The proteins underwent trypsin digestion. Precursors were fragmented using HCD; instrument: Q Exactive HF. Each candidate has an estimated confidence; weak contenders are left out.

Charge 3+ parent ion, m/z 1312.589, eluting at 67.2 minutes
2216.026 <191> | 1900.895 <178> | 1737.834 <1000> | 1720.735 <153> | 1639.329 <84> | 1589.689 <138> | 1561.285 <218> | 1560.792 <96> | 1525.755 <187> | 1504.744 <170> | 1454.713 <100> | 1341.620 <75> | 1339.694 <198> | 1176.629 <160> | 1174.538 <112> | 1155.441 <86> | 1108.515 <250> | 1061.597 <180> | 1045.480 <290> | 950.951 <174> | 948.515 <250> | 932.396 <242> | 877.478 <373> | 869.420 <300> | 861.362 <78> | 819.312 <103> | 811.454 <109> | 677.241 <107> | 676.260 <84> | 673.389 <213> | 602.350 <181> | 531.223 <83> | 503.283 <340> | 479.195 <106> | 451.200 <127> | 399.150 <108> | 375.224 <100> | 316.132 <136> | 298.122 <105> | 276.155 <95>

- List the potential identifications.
  GC(+57.02)ELAGC(+57.02)ALIGGETAEMPSMYPDGEYDLAGFAVGAVEK, probability 0.99

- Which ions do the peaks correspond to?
  * 276.155 = y_2
* 375.224 = y_3
* 503.283 = y_5
* 602.350 = y_6
* 673.389 = y_7
* 877.478 = y_9
* 948.515 = y_10
* 1061.597 = y_11
* 1176.629 = y_12
* 1339.694 = y_13
* 1525.755 = y_15
* 1737.834 = y_17
* 869.420 = y_17^2
* 1900.895 = y_18
* 950.951 = y_18^2
* 2216.026 = y_21
* 1108.515 = y_21^2
* 531.223 = b_5
* 819.312 = b_8
* 932.396 = b_9
* 1045.480 = b_10
* 1589.689 = b_16
* 1720.735 = b_17
* 298.122 = internal-MPS-H2O
* 316.132 = internal-MPS
* 399.150 = internal-PDGE
* 479.195 = internal-PSMY
* 677.241 = internal-PDGEYD